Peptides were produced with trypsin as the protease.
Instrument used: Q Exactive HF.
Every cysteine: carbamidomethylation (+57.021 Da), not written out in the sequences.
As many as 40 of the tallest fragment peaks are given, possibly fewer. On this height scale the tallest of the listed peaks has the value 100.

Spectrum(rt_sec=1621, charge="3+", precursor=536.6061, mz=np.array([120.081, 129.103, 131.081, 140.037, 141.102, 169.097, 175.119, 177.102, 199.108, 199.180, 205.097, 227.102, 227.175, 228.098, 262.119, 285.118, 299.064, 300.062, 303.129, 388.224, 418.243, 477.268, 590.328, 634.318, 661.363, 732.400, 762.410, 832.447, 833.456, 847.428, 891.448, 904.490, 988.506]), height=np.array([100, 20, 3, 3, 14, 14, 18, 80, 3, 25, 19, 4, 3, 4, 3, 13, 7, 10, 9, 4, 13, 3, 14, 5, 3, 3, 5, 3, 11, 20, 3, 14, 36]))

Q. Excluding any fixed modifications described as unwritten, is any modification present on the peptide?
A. None to report.

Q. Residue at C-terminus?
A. Arginine (R)

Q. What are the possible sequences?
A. GFGSSALPEKTDGSVR (confidence 99%)

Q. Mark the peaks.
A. 120.081 imm(F), 175.119 y(1), 177.102 a(2), 199.108 int. PE-CO, 205.097 b(2), 227.102 int. PE, 262.119 b(3), 303.129 int. GSSA, 418.243 y(4), 634.318 y(6), 762.410 y(7), 891.448 y(8), 988.506 y(9)
Likely also present: LLDAAGGTTVR [z=2] - 227.175 b(2), 590.328 y(6), 661.363 y(7), 732.400 y(8), 847.428 y(9)